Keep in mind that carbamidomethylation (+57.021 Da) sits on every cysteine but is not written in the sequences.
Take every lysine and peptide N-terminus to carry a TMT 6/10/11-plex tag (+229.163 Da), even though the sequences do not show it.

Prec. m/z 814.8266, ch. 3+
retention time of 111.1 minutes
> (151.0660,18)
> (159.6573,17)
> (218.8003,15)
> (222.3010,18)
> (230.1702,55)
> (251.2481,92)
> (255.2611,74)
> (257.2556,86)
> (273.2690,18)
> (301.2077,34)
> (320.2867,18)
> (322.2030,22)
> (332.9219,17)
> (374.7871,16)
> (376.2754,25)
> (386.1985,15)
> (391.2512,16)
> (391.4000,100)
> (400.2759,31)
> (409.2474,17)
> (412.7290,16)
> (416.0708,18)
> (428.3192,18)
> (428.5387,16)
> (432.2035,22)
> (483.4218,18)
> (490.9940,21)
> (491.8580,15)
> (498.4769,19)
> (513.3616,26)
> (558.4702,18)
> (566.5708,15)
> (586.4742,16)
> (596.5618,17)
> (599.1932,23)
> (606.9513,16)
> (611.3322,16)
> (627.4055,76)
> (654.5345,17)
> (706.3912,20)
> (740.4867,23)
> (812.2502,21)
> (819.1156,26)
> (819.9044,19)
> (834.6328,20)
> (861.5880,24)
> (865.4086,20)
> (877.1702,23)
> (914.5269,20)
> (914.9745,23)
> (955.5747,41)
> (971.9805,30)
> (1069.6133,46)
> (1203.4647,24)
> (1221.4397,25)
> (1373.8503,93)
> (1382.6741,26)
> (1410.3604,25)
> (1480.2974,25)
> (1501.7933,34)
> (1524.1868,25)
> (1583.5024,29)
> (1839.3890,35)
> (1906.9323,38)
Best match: AVLNLSGANPSQTVQKK
Chance of being right: 99%
Precursor mass error: +0.2 ppm
Cleavages seen: 9 of 16
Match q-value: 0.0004
Taxon: Mytilus galloprovincialis
Identified fragments: 376.2754 [y(1)+] | 861.5880 [y(3)+] | 1373.8503 [y(8)+] | 301.2077 [b(1)+] | 400.2759 [b(2)+] | 513.3616 [b(3)+] | 627.4055 [b(4)+] | 740.4867 [b(5)+] | 955.5747 [b(8)+] | 1069.6133 [b(9)+] | 230.1702 [intact tag]

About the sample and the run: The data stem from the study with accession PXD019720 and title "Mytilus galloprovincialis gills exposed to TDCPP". The sample under study is from Mytilus galloprovincialis. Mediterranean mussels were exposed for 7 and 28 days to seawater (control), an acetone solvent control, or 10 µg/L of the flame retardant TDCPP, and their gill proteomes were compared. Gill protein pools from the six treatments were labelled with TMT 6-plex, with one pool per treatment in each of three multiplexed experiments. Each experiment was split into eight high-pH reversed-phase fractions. The protease used was trypsin. What were the spectra measured on? LTQ Orbitrap Elite.